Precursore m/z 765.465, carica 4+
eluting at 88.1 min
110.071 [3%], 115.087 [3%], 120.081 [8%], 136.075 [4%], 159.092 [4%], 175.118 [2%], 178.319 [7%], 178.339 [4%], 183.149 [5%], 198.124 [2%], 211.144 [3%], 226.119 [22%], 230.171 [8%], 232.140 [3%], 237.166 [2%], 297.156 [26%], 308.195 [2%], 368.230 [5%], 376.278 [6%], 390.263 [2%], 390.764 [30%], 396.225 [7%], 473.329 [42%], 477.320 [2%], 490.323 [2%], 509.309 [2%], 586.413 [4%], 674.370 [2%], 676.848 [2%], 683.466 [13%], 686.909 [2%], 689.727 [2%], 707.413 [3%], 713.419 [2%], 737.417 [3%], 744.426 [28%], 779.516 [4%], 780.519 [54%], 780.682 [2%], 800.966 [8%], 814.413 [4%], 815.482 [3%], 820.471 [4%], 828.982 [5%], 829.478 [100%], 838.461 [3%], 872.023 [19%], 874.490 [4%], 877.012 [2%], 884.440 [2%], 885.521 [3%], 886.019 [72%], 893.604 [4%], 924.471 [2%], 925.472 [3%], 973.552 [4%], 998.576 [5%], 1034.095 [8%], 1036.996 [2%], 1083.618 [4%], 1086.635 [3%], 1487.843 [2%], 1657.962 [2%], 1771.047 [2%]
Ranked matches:
* SLK(tmt)RPLEATFDLGIPQAVLPPLPK(tmt): confident
PTMs: a TMT 6/10/11-plex tag on K3 and a TMT 6/10/11-plex tag on K24
Calculated monoisotopic mass: 3057.8360 Da
Matched intensity: 80%
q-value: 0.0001
From protein: Muscleblind-like protein 1 (MBNL1, Q9NR56)
Residues: 276-299
Taxon: Homo sapiens
Observed mass: 3057.831 Da
Stretches of unproven order: S1-F10, P15-Q16
What each peak is:
m/z 829.478: b13++
m/z 886.019: b14++
m/z 780.519: y5+
m/z 473.329: y2+
m/z 390.764: y5++
m/z 744.426: b11++
m/z 297.156: int PQA
m/z 226.119: int PQ
m/z 683.466: y4+
m/z 120.081: imm F
m/z 230.171: tag ion
m/z 1034.095: b17++
m/z 800.966: b12++
m/z 396.225: int GIPQ
m/z 376.278: y1+
m/z 183.149: int PL-CO
m/z 998.576: b16++
m/z 1083.618: b18++
m/z 586.413: y3+
m/z 820.471: b13-H2O++
m/z 893.604: y6+
m/z 211.144: int PL
m/z 686.909: b10++
m/z 689.727: b17+++
m/z 308.195: int LPP
m/z 877.012: b14-H2O++
m/z 198.124: int PQ-CO
m/z 237.166: y2++
m/z 1771.047: b14+
m/z 1487.843: b11+
m/z 509.309: int PQAVL
m/z 1657.962: b13+

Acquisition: The sample comes from Homo sapiens. Sample conditions: material: cultured cells. Peptides were generated by digestion with trypsin. Data were collected with HCD fragmentation on Orbitrap Fusion Lumos.